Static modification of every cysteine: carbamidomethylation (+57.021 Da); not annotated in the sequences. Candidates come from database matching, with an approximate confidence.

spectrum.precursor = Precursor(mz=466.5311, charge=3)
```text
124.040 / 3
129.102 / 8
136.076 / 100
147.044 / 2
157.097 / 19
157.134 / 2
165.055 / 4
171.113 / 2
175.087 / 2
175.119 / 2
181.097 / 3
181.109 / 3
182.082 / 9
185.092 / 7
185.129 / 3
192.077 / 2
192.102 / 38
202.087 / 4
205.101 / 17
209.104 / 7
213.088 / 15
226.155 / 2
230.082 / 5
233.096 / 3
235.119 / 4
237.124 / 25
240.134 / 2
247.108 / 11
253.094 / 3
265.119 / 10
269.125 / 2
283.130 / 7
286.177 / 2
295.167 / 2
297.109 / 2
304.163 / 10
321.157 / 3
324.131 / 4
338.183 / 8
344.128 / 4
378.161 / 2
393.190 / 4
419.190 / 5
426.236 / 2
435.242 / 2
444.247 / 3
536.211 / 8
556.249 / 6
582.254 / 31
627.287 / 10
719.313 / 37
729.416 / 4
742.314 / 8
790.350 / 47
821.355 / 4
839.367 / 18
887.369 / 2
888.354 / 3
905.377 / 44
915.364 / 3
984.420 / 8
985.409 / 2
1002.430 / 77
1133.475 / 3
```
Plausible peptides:
1. YTMPDAHDERY [99%]
Calculated monoisotopic mass: 1396.5718 Da
Share of listed intensity explained: 71%
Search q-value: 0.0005
From protein: Aspartate--tRNA ligase, cytoplasmic (dars-1, Q03577)
Taxon: Caenorhabditis elegans
Neutral mass: 1396.571 Da
Residues whose order the peaks leave open: Y1-T2, D8-E9
Annotated peaks: y1 at 182.08, y2 at 338.18, y4 at 582.25, y5 at 719.31, y6 at 790.35, y7 at 905.38, y8 at 1002.43, y9 at 1133.48, b2 at 265.12, y2-NH3 at 321.16, y7-H2O at 887.37, y7-NH3 at 888.35, y8-H2O at 984.42, y8-NH3 at 985.41, b2-H2O at 247.11, a2 at 237.12, internal AH-CO at 181.11, internal PD-CO at 185.09, internal TM-CO at 205.10, internal AH at 209.10, internal PD at 213.09, internal TM at 233.10, internal HD at 253.09, internal DAH at 324.13, internal MPD at 344.13, internal PDAHD at 536.21, imm(Y) at 136.08

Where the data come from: The sample was taken from Caenorhabditis elegans. Recorded for this sample: strain: syp-4::ha(ie29); gfp::cosa-1(meIs8); genotype: HA-tagged SYP-4, GFP-tagged COSA-1; material: meiotic nuclei from germline; time: young adult (48 hours after L1); medium: peptone-enriched nematode growth medium with E. coli OP50; treatment: bait: anti-HA antibody (SYP-4::HA); extract: anti-HA immunoprecipitation, in-gel digestion. Digestion: chymotrypsin.